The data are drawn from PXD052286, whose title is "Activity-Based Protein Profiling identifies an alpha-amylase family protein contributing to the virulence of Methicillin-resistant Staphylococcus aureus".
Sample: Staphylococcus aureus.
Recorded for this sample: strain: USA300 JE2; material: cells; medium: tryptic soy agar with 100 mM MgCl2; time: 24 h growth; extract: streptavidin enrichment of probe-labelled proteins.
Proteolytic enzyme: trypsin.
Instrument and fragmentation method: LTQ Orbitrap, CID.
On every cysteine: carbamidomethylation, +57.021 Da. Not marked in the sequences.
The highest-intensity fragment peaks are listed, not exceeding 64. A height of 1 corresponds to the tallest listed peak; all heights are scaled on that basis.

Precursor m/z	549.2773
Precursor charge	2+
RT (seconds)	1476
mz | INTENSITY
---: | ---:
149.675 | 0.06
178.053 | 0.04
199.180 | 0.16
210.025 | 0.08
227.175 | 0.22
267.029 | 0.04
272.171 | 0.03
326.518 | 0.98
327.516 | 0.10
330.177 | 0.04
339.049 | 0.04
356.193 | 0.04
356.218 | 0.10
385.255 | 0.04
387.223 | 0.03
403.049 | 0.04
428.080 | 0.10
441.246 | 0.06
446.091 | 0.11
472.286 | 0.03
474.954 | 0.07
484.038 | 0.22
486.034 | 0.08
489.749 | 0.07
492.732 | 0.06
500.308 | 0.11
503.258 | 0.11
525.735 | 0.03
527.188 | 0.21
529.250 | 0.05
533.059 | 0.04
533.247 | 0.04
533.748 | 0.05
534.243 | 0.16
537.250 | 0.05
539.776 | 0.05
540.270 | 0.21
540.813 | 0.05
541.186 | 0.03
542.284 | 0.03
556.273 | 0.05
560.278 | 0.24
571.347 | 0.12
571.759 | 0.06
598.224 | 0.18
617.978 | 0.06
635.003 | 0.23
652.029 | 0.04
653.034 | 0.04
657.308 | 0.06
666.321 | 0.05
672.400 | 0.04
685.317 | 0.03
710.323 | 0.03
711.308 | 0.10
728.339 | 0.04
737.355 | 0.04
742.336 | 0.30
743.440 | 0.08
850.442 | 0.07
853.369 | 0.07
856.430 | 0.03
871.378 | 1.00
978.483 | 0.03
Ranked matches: {"LLEGEDAHLT": "high"}
Chemical formula: C47H76N12O18
Theoretical neutral mass: 1096.5401 Da
Precursor error: -0.0 ppm
Share of listed intensity explained: 35%
Bond coverage: 8 of 9
Organism: Homo sapiens
Neutral mass: 1096.540 Da
Peptide ends: one end was not made by the enzyme
Order not shown by the fragments: H8-L9
Assignments: a2 = 199.180 | b2 = 227.175 | b3 = 356.218 | y4 = 441.246 | b9²⁺ = 489.749 | y9²⁺ = 492.732 | p-H2O²⁺ = 540.270 | b5 = 542.284 | y5 = 556.273 | b6 = 657.308 | y6 = 685.317 | b7 = 728.339 | y7 = 742.336 | y8-H2O = 853.369 | y8 = 871.378 | b9 = 978.483